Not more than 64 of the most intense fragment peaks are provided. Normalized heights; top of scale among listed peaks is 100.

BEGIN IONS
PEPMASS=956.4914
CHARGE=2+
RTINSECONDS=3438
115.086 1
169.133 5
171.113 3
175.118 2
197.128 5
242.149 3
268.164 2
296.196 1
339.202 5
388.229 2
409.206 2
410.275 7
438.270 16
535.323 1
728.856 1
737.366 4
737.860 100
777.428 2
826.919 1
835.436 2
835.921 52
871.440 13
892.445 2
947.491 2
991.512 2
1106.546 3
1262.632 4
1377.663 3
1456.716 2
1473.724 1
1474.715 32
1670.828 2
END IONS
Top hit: GLAPVPN(+0.98)GVDVDEFINVR
Conf.: 99%
Formula: C85H134N22O28; Calculated mass: 1910.9738 Da; Precursor mass error: -2.9 ppm; Matched intensity: 97%; Backbone bonds with an ion: 12 of 17; Protein's organism: Homo sapiens; Neutral mass: 1910.968 Da; Order not fixed by the main ion series: G1-L2, G8-V9, E13-I15, N16-V17
Fragment annotation: y1 = 175.118, y3 = 388.229, y6 = 777.428, y7 = 892.445, y8 = 991.512, y9 = 1106.546, y11 = 1262.632, y12 = 1377.663, y13 = 1474.715, y13++ = 737.860, y15 = 1670.828, y15++ = 835.921, y16++ = 871.440, b2 = 171.113, b3 = 242.149, b4 = 339.202, b5 = 438.270, b6 = 535.323, y13-H2O = 1456.716, y13-H2O++ = 728.856, y15-H2O++ = 826.919, a5 = 410.275, precursor-H2O++ = 947.491, internal PV-CO = 169.133, internal PV = 197.128, internal APV = 268.164, internal PVPN(+0.98) = 409.206

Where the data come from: The sample comes from Homo sapiens. Dissociation method: HCD.